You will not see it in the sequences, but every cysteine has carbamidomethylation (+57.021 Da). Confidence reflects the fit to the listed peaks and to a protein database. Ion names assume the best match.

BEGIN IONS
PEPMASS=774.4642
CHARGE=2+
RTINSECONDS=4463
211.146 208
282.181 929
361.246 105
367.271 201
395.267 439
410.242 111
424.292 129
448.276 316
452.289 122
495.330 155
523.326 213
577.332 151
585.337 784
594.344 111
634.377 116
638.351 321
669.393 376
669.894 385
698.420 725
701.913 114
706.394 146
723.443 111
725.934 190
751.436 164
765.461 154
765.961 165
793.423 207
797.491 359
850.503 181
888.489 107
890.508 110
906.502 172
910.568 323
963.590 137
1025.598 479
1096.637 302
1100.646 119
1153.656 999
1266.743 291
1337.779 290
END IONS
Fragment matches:
211.146  b2
282.181  b3
361.246  y3
367.271  a4
395.267  b4
424.292  a5
448.276  y4
452.289  b5
495.330  a6
523.326  b6
577.332  y11^2
585.337  y5
594.344  b12^2
638.351  b7
669.393  y13^2
669.894  y13^2 iso1
698.420  y6
723.443  a8
725.934  y14^2
751.436  b8
765.461  parent-18^2
765.961  parent-18^2 iso1
797.491  y7
850.503  b9
910.568  y8
963.590  b10
1025.598  y9
1096.637  y10
1100.646  b11
1153.656  y11
1266.743  y12
1337.779  y13
Peptide candidates:
- PLALGADLVLHSLTK (confident, 99%)
Molecular formula: C71H122N18O20
Theoretical neutral mass: 1546.9083 Da
Precursor error: +3.6 ppm
Intensity explained: 90%
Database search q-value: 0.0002
Observed mass: 1546.914 Da
Order not fixed by the main ion series: L13-K15

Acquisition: The material is from Adineta vaga. The sample: material: whole animal soluble protein extract. Digestion: trypsin. MS/MS acquired on timsTOF Pro.